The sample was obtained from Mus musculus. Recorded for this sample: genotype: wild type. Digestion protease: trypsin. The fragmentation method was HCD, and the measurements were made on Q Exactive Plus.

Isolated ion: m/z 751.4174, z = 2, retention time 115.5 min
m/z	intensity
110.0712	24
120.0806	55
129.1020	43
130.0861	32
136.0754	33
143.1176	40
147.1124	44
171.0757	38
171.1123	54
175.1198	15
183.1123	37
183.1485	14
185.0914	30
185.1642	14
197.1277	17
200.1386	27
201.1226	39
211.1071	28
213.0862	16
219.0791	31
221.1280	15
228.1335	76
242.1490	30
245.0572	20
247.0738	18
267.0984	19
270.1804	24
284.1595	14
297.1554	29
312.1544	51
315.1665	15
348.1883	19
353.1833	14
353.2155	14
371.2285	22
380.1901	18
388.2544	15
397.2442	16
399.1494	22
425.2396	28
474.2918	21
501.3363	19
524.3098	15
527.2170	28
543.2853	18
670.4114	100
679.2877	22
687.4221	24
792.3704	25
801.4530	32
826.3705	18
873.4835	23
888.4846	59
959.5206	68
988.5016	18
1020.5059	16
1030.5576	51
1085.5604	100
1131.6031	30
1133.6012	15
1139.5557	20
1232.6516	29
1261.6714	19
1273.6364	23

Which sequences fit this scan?
* GLVTTAASMPVDIVK (confidence 0.99)

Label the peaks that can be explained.
129.1020 -> y1-18; 130.0861 -> y1-17; 143.1176 -> a2; 147.1124 -> y1; 171.1123 -> b2; 270.1804 -> b3; 312.1544 -> internal PVD; 353.2155 -> b4-18; 371.2285 -> b4; 425.2396 -> internal PVDI; 474.2918 -> y4; 524.3098 -> internal PVDIV; 670.4114 -> y6; 801.4530 -> y7; 888.4846 -> y8; 959.5206 -> y9; 1030.5576 -> y10; 1131.6031 -> y11; 1232.6516 -> y12

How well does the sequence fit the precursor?
Error -1.3 ppm vs. calculated m/z 751.4184.

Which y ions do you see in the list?
y1, y4, y6, y7, y8, y9, y10, y11 and y12.

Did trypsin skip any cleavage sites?
No, none.